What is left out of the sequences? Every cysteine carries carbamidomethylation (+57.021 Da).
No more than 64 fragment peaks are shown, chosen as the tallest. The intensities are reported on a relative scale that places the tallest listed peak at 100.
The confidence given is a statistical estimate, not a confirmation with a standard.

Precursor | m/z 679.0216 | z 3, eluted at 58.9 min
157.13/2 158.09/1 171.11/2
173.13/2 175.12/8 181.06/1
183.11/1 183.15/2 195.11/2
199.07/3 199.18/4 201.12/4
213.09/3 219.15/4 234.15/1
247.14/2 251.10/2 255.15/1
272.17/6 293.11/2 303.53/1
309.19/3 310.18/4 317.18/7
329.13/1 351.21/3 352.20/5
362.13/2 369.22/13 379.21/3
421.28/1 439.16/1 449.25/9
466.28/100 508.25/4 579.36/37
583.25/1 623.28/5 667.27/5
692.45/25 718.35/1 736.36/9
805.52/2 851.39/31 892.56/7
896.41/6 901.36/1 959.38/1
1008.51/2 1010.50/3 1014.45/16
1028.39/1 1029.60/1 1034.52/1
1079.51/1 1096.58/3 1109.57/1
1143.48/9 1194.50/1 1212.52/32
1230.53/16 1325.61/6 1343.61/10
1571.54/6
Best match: AIGHEDIDYESLIIPPPR
P(correct): 99%
Lower-ranked matches: none found
Mods: none; Mass error: +0.4 ppm; Matched intensity: 83%; Cleavages seen: 14 of 17; Source protein: Titin (A0A5K4F423); Protein positions: 6622-6639; Taxon: Schistosoma mansoni; Neutral mass: 2034.043 Da
Assigned peaks:
157.13/2[a2] 158.09/1[y1-NH3] 171.11/2[internal-IG]
173.13/2[internal-SL-CO] 175.12/8[y1] 181.06/1[?]
183.11/1[internal-SL-H2O] 183.15/2[?] 195.11/2[internal-PP]
199.07/3[?] 199.18/4[?] 201.12/4[internal-SL]
213.09/3[?] 219.15/4[?] 234.15/1[?]
247.14/2[?] 251.10/2[?] 255.15/1[y2-NH3]
272.17/6[y2] 293.11/2[internal-YE] 303.53/1[?]
309.19/3[?] 310.18/4[?] 317.18/7[?]
329.13/1[?] 351.21/3[y3-H2O] 352.20/5[y3-NH3]
362.13/2[?] 369.22/13[y3] 379.21/3[b4]
421.28/1[internal-IIPP] 439.16/1[internal-GHED] 449.25/9[y4-NH3]
466.28/100[y4] 508.25/4[b5] 579.36/37[y5]
583.25/1[?] 623.28/5[b6] 667.27/5[?]
692.45/25[y6] 718.35/1[b7-H2O] 736.36/9[b7]
805.52/2[y7] 851.39/31[b8] 892.56/7[y8]
896.41/6[?] 901.36/1[?] 959.38/1[?]
1008.51/2[?] 1010.50/3[?] 1014.45/16[b9]
1028.39/1[?] 1029.60/1[?] 1034.52/1[?]
1079.51/1[?] 1096.58/3[?] 1109.57/1[?]
1143.48/9[b10] 1194.50/1[?] 1212.52/32[b11-H2O]
1230.53/16[b11] 1325.61/6[b12-H2O] 1343.61/10[b12]
1571.54/6[?]

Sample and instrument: Biological source: Schistosoma mansoni. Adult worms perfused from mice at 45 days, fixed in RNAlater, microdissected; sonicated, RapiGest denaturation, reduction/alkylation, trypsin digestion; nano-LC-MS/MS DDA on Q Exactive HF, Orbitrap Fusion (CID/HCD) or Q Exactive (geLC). Conditions of this sample: material: esophageal fragment; time: adult, 45 days after mouse infection. Proteins were cut into peptides with trypsin.